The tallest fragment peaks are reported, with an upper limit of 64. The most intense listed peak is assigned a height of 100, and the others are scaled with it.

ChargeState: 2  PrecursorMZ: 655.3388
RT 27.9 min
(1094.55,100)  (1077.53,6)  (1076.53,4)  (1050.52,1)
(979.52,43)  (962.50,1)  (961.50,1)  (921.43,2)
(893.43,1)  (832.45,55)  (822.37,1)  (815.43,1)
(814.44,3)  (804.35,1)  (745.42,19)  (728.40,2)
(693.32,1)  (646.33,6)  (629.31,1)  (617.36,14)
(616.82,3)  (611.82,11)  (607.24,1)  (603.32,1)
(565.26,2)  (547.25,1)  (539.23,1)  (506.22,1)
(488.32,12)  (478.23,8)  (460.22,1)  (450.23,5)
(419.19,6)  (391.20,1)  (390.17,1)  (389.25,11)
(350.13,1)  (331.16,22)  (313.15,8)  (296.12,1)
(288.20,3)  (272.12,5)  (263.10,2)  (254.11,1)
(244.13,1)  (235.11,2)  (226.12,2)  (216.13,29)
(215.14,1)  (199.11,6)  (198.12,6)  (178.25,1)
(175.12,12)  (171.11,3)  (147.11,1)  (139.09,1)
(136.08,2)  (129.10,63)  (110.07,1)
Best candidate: SKDFSQEVTIR (almost certain)
Modified residues: none; Molecular formula: C56H92N16O20; Calculated monoisotopic mass: 1308.6674 Da; Bond coverage: 10 of 10; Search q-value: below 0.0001; Order taken from the database: none
Fragment assignments: 175.12 y1+, 198.12 b2-H2O+, 199.11 b2-NH3+, 215.14 internal TI, 216.13 b2+, 235.11 internal FS, 244.13 internal KD, 263.10 internal DF, 288.20 y2+, 313.15 b3-H2O+, 331.16 b3+, 350.13 internal DFS, 389.25 y3+, 391.20 internal KDF, 450.23 a4+, 460.22 b4-H2O+, 478.23 b4+, 488.32 y4+, 547.25 b5-H2O+, 565.26 b5+, 611.82 y10++, 617.36 y5+, 646.33 prec-H2O++, 693.32 b6+, 728.40 y6-NH3+, 745.42 y6+, 804.35 b7-H2O+, 814.44 y7-H2O+, 822.37 b7+, 832.45 y7+, 893.43 a8+, 921.43 b8+, 961.50 y8-H2O+, 962.50 y8-H2O+ isotope, 979.52 y8+, 1076.53 y9-H2O+, 1077.53 y9-NH3+, 1094.55 y9+

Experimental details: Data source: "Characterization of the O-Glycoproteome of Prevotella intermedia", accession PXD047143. The origin of the sample is Prevotella intermedia ATCC 25611 = DSM 20706. Sample details: strain: ATCC 25611. The peptides come from proteins digested with trypsin. The measurements were made on Orbitrap Fusion Lumos.